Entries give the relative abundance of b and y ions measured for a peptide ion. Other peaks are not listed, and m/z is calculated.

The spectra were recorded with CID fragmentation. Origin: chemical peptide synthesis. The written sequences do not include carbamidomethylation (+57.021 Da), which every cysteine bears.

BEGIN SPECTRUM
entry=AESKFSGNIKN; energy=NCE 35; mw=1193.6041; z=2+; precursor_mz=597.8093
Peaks
pk 201.09 3 "b(2)"
pk 261.16 11 "y(2)"
pk 288.12 3 "b(3)"
pk 354.17 19 "b(7)++"
pk 374.24 4 "y(3)"
pk 416.21 4 "b(4)"
pk 454.25 3 "y(8)++"
pk 488.28 6 "y(4)"
pk 497.77 100 "y(9)++"
pk 531.78 10 "b(10)++"
pk 545.30 22 "y(5)"
pk 562.29 6 "y(10)++"
pk 563.28 15 "b(5)"
pk 632.34 19 "y(6)"
pk 650.31 5 "b(6)"
pk 707.34 2 "b(7)"
pk 779.40 31 "y(7)"
pk 821.38 10 "b(8)"
pk 907.50 3 "y(8)"
pk 934.46 65 "b(9)"
pk 994.53 11 "y(9)"
pk 1062.56 7 "b(10)"
END SPECTRUM

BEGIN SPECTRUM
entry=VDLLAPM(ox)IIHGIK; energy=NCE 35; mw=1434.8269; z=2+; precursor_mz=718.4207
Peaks
pk 317.22 4 "y(3)"
pk 328.19 9 "b(3)"
pk 414.24 3 "y(7)++"
pk 441.27 5 "b(4)"
pk 454.28 6 "y(4)"
pk 462.77 11 "y(8)++"
pk 498.29 10 "y(9)++"
pk 512.31 15 "b(5)"
pk 554.83 6 "y(10)++"
pk 567.36 3 "y(5)"
pk 588.83 4 "b(11)++"
pk 611.37 24 "y(11)++"
pk 645.37 2 "b(12)++"
pk 668.89 4 "y(12)++"
pk 680.45 2 "y(6)"
pk 827.48 2 "y(7)"
pk 869.48 2 "b(8)"
pk 924.53 100 "y(8)"
pk 982.56 3 "b(9)"
pk 995.57 37 "y(9)"
pk 1108.65 4 "y(10)"
pk 1119.62 6 "b(10)"
pk 1289.73 8 "b(12)"
END SPECTRUM

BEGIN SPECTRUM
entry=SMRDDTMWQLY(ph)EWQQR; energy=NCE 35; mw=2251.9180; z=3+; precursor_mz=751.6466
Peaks
pk 216.12 2 "y(3)++"
pk 303.18 18 "y(2)"
pk 309.16 1 "y(4)++"
pk 373.68 3 "y(5)++"
pk 375.18 6 "b(3)"
pk 431.24 38 "y(3)"
pk 490.21 6 "b(4)"
pk 495.20 3 "y(6)++"
pk 512.20 18 "b(8)++"
pk 551.74 54 "y(7)++"
pk 576.23 51 "b(9)++"
pk 605.23 12 "b(5)"
pk 615.77 30 "y(8)++"
pk 617.32 43 "y(4)"
pk 632.78 45 "b(10)++"
pk 706.28 13 "b(6)"
pk 708.81 59 "y(9)++"
pk 746.36 23 "y(5)"
pk 774.33 5 "y(10)++"
pk 818.81 53 "b(12)++"
pk 824.85 6 "y(11)++"
pk 837.32 39 "b(7)"
pk 882.37 4 "y(12)++"
pk 911.85 48 "b(13)++"
pk 939.88 4 "y(13)++"
pk 975.88 39 "b(14)++"
pk 989.39 100 "y(6)"
pk 1017.93 6 "y(14)++"
pk 1023.40 39 "b(8)"
pk 1039.91 44 "b(15)++"
pk 1083.45 3 "y(15)++"
pk 1102.47 43 "y(7)"
pk 1151.46 35 "b(9)"
pk 1230.53 3 "y(8)"
pk 1264.54 6 "b(10)"
pk 1416.61 1 "y(9)"
pk 1507.57 2 "b(11)"
pk 1636.62 2 "b(12)"
END SPECTRUM

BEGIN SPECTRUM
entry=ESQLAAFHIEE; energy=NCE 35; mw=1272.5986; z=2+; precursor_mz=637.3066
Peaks
pk 217.08 2 "b(2)"
pk 277.10 6 "y(2)"
pk 345.14 9 "b(3)"
pk 373.18 4 "y(6)++"
pk 390.19 7 "y(3)"
pk 408.70 1 "y(7)++"
pk 442.72 2 "b(8)++"
pk 458.22 18 "b(4)"
pk 465.24 6 "y(8)++"
pk 499.26 12 "b(9)++"
pk 527.25 51 "y(4)"
pk 529.26 43 "b(5)"
pk 563.78 33 "b(10)++"
pk 572.79 11 "y(10)++"
pk 600.30 51 "b(6)"
pk 674.31 74 "y(5)"
pk 745.35 100 "y(6)"
pk 747.37 19 "b(7)"
pk 816.39 71 "y(7)"
pk 884.43 9 "b(8)"
pk 929.47 26 "y(8)"
pk 997.51 17 "b(9)"
pk 1057.53 8 "y(9)"
pk 1126.55 17 "b(10)"
END SPECTRUM

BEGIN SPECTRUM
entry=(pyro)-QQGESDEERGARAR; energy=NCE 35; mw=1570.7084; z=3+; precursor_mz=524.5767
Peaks
pk 175.12 2 "y(1)"
pk 240.10 9 "b(2)"
pk 246.16 1 "y(2)"
pk 265.66 5 "y(5)++"
pk 297.12 8 "b(3)"
pk 343.71 22 "y(6)++"
pk 408.23 18 "y(7)++"
pk 426.16 8 "b(4)"
pk 472.75 29 "y(8)++"
pk 473.29 15 "y(4)"
pk 513.19 100 "b(5)"
pk 530.32 2 "y(5)"
pk 573.78 17 "y(10)++"
pk 628.22 2 "b(6)"
pk 638.31 4 "y(11)++"
pk 663.79 3 "b(12)++"
pk 666.82 20 "y(12)++"
pk 699.31 3 "b(13)++"
pk 757.26 1 "b(7)"
END SPECTRUM

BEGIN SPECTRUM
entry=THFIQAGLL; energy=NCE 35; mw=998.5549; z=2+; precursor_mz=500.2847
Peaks
pk 239.11 1 "b(2)"
pk 245.19 5 "y(2)"
pk 302.21 4 "y(3)"
pk 373.24 7 "y(4)"
pk 378.20 5 "b(7)++"
pk 386.18 5 "b(3)"
pk 434.74 100 "b(8)++"
pk 627.32 9 "b(5)"
pk 698.36 9 "b(6)"
pk 755.38 10 "b(7)"
pk 868.47 31 "b(8)"
END SPECTRUM

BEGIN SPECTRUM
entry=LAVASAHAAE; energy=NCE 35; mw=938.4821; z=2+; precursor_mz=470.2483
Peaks
pk 148.06 60 "y(1)"
pk 185.13 53 "b(2)"
pk 219.10 13 "y(2)"
pk 284.20 35 "b(3)"
pk 290.13 4 "y(3)"
pk 293.14 4 "y(6)++"
pk 328.65 5 "y(7)++"
pk 355.23 31 "b(4)"
pk 361.20 9 "b(8)++"
pk 378.19 51 "y(8)++"
pk 396.72 71 "b(9)++"
pk 413.71 25 "y(9)++"
pk 427.19 42 "y(4)"
pk 442.27 93 "b(5)"
pk 498.23 55 "y(5)"
pk 513.30 42 "b(6)"
pk 585.26 75 "y(6)"
pk 650.36 5 "b(7)"
pk 656.30 85 "y(7)"
pk 721.40 13 "b(8)"
pk 755.37 100 "y(8)"
pk 792.44 84 "b(9)"
pk 826.41 11 "y(9)"
END SPECTRUM

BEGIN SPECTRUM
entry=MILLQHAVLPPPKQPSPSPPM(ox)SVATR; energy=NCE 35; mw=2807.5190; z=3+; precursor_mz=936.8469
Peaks
pk 358.22 2 "b(3)"
pk 437.73 5 "y(8)++"
pk 529.77 8 "y(10)++"
pk 533.30 2 "y(5)"
pk 558.83 2 "b(10)++"
pk 573.28 1 "y(11)++"
pk 599.36 2 "b(5)"
pk 621.81 5 "y(12)++"
pk 680.34 1 "y(6)"
pk 685.84 1 "y(13)++"
pk 736.42 6 "b(6)"
pk 777.39 2 "y(7)"
pk 783.96 19 "b(14)++"
pk 798.41 4 "y(15)++"
pk 807.45 10 "b(7)"
pk 832.49 1 "b(15)++"
pk 846.94 6 "y(16)++"
pk 874.45 9 "y(8)"
pk 876.01 6 "b(16)++"
pk 895.47 100 "y(17)++"
pk 906.52 19 "b(8)"
pk 924.53 3 "b(17)++"
pk 952.01 5 "y(18)++"
pk 961.48 1 "y(9)"
pk 968.05 2 "b(18)++"
pk 1001.54 13 "y(19)++"
pk 1019.61 56 "b(9)"
pk 1037.06 14 "y(20)++"
pk 1058.53 12 "y(10)"
pk 1105.59 19 "y(21)++"
pk 1116.66 4 "b(10)"
pk 1145.56 4 "y(11)"
pk 1169.62 3 "y(22)++"
pk 1213.71 2 "b(11)"
pk 1226.16 6 "y(23)++"
pk 1231.67 2 "b(23)++"
pk 1242.61 37 "y(12)"
pk 1282.70 3 "y(24)++"
pk 1370.67 3 "y(13)"
pk 1438.86 4 "b(13)"
pk 1566.92 2 "b(14)"
END SPECTRUM

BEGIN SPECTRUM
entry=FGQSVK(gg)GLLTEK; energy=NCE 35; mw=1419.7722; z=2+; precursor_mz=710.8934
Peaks
pk 205.10 2 "b(2)"
pk 276.16 8 "y(2)"
pk 333.16 16 "b(3)"
pk 377.20 32 "y(3)"
pk 420.19 5 "b(4)"
pk 451.77 5 "y(7)++"
pk 466.25 4 "b(8)++"
pk 490.29 31 "y(4)"
pk 501.30 20 "y(8)++"
pk 519.26 10 "b(5)"
pk 522.80 3 "b(9)++"
pk 544.82 11 "y(9)++"
pk 573.32 4 "b(10)++"
pk 603.37 11 "y(5)"
pk 608.85 17 "y(10)++"
pk 637.36 27 "y(11)++"
pk 637.84 14 "b(11)++"
pk 660.39 100 "y(6)"
pk 761.39 50 "b(6)"
pk 818.42 5 "b(7)"
pk 902.53 98 "y(7)"
pk 931.50 21 "b(8)"
pk 1001.60 23 "y(8)"
pk 1044.58 38 "b(9)"
pk 1088.63 48 "y(9)"
pk 1145.63 11 "b(10)"
pk 1216.69 1 "y(10)"
pk 1273.71 8 "y(11)"
pk 1274.67 14 "b(11)"
END SPECTRUM